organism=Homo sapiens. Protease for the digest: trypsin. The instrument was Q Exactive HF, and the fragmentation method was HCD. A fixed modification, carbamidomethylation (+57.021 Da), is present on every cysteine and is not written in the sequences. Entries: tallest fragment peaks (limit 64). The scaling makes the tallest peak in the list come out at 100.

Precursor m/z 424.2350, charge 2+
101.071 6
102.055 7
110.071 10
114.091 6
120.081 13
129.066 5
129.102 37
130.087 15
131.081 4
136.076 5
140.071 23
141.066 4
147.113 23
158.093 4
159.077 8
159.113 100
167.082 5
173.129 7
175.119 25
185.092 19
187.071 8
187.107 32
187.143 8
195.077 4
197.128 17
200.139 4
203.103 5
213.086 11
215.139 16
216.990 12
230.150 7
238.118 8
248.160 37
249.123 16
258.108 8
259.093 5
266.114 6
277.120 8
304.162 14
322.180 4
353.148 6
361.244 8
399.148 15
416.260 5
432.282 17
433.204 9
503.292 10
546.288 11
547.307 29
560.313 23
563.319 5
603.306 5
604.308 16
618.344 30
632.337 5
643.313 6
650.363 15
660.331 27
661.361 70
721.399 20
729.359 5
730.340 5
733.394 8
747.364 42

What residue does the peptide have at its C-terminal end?
Arginine [R].

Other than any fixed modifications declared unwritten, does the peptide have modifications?
Nope.

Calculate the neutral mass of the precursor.
Neutral mass = 2 × (m/z − 1.00728) = 846.455 Da.

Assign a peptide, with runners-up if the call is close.
SVTGSAVAR
Reliability: firm

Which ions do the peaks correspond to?
158.093	y1-NH3
159.113	a2
175.119	y1
187.107	b2
322.180	y7-H2O^2
416.260	y4
503.292	y5
560.313	y6
661.361	y7

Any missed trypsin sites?
No, none.

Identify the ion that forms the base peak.
That's a2 at m/z 159.113, in other words the first 2 residues (SV), charge 1+, minus CO.

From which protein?
Clathrin coat assembly protein AP180 (SNAP91, O60641), residues 16 to 24.